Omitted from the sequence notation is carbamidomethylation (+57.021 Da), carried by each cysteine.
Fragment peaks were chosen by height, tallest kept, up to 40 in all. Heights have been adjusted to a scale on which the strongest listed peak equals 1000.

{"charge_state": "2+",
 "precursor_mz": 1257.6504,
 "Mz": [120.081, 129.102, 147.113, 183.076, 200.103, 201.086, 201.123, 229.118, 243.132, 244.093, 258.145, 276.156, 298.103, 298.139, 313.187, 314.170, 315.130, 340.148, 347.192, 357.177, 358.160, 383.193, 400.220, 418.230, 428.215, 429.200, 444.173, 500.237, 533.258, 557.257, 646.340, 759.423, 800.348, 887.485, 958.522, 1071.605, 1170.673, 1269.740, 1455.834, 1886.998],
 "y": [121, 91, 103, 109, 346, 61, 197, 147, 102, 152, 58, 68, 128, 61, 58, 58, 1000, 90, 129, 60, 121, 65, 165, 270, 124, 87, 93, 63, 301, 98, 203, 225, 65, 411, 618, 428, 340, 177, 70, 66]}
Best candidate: AQDIEAGDGTTSVVVIAGALLDAAEK [99%]
PTMs: none
Chemical formula: C107H180N28O41
Monoisotopic mass: 2513.2861 Da
Mass error: +0.1 ppm
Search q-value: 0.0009
Observed mass: 2513.286 Da
Fragment assignments: 129.10 -> y1-H2O, 147.11 -> y1, 183.08 -> b2-NH3, 200.10 -> b2, 201.09 -> int EA, 201.12 -> int DI-CO, 229.12 -> int DI, 243.13 -> int IE, 244.09 -> int QD, 258.15 -> y2-H2O, 276.16 -> y2, 298.10 -> b3-NH3, 313.19 -> int IAGA, 314.17 -> int IEA, 315.13 -> b3, 340.15 -> int DIE-H2O, 347.19 -> y3, 357.18 -> int QDI, 358.16 -> int DIE, 400.22 -> y4-H2O, 418.23 -> y4, 428.22 -> b4, 429.20 -> int DIEA, 533.26 -> y5, 557.26 -> b5, 646.34 -> y6, 759.42 -> y7, 800.35 -> b8, 887.49 -> y9, 958.52 -> y10, 1071.61 -> y11, 1170.67 -> y12, 1269.74 -> y13, 1455.83 -> y15, 1887.00 -> y20

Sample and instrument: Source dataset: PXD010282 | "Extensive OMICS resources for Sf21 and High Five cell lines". Organisms in this study: Spodoptera frugiperda and Trichoplusia ni. Recorded for this sample: strain: Sf21; material: cells; extract: tryptic peptides, high pH reversed-phase prefractionated; method: MaxQuant Andromeda peak list, HCD FTMS. The proteins underwent trypsin digestion. Note that fragments of known charge are reported as if singly charged.